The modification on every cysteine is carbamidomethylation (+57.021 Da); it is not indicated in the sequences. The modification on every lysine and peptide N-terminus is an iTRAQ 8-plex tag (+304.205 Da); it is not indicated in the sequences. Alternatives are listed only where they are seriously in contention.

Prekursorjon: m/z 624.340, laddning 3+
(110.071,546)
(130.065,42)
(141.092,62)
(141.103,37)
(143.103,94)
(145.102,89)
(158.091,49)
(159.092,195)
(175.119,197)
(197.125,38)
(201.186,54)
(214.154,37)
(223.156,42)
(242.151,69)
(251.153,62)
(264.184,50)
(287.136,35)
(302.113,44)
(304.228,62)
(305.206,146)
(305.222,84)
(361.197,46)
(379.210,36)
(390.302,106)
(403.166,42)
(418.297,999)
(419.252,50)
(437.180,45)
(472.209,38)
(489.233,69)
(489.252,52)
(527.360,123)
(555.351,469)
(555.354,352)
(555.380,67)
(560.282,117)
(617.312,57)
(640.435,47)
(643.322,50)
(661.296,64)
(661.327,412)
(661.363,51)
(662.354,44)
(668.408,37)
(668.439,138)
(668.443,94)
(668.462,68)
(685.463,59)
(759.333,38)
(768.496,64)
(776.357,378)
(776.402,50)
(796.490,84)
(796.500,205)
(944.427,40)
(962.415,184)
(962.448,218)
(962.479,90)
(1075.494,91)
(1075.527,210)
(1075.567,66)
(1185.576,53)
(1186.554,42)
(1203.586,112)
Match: IHLQLWDTAGQER
P(correct): 0.99
Lower-ranked matches: -
Modifications: only the fixed ones
Molecular formula: C76[13C]7H131N24[15N]O24
Matched intensity: 64%
Backbone bonds with an ion: 10 of 12
Precursor neutral mass: 1869.998 Da
Identified fragments:
  175.119 y1
  489.233 y4
  560.282 y5
  661.327 y6
  776.357 y7
  962.448 y8
  1075.527 y9
  1203.586 y10
  418.297 b1
  555.354 b2
  668.439 b3
  796.500 b4
  158.091 y1-NH3
  287.136 y2-NH3
  472.209 y4-NH3
  643.322 y6-H2O
  759.333 y7-NH3
  944.427 y8-H2O
  1185.576 y10-H2O
  1186.554 y10-NH3
  390.302 a1
  527.360 a2
  640.435 a3
  214.154 LQ-CO internal
  242.151 LQ internal
  302.113 WD internal
  379.210 HLQ internal
  110.071 Imm-H
  159.092 Imm-W

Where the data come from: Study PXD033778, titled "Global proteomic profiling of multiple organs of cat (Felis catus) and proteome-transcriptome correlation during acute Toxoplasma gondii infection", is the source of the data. Sample origin: Felis catus. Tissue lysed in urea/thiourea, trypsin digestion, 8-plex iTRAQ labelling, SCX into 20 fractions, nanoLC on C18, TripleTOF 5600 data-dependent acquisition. Sample details: time: 7 days post-infection. Protein digestion was performed with trypsin. These spectra were measured on TripleTOF 5600.